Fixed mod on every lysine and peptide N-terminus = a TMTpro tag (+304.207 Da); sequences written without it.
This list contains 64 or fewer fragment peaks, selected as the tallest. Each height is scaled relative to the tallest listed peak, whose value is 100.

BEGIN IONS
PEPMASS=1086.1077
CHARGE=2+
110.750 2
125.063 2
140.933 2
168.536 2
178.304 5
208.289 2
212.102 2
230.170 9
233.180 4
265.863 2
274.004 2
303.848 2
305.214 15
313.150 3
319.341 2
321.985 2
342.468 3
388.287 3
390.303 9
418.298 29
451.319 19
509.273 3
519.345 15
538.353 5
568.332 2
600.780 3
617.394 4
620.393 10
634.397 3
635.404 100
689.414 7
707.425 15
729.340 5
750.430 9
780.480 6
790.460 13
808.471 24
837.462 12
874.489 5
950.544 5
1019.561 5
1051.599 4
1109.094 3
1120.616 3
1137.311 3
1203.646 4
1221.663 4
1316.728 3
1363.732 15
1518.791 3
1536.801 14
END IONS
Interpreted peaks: 451.319 y1; 538.353 y2; 635.404 y3; 750.430 y4; 837.462 y5; 950.544 y6; 1051.599 y7; 1363.732 y10; 418.298 b1; 519.345 b2; 620.393 b3; 707.425 b4; 808.471 b5; 1019.561 b7; 1120.616 b8; 1221.663 b9; 1536.801 b12; 617.394 y3-H2O; 689.414 b4-H2O; 790.460 b5-H2O; 1203.646 b9-H2O; 1316.728 b10-H2O; 1518.791 b12-H2O; 390.303 a1; 780.480 a5; 212.102 int(PN); 313.150 int(TPN); 305.214 tag ion
Top candidate: LTTSTPNTTISDPSK [very strong]
Modifications: only the fixed ones | Calculated mass: 2170.1978 Da | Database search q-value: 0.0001 | Residues the ladder does not order: P6-N7

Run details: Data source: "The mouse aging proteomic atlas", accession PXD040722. Biological source: Mus musculus. The sample: strain: C57BL/6J; genotype: wild type; mixed in run: ages 6, 15, 24 and 30 months. The protein sample was treated with trypsin for digestion. Instrument of acquisition: Orbitrap Fusion Lumos.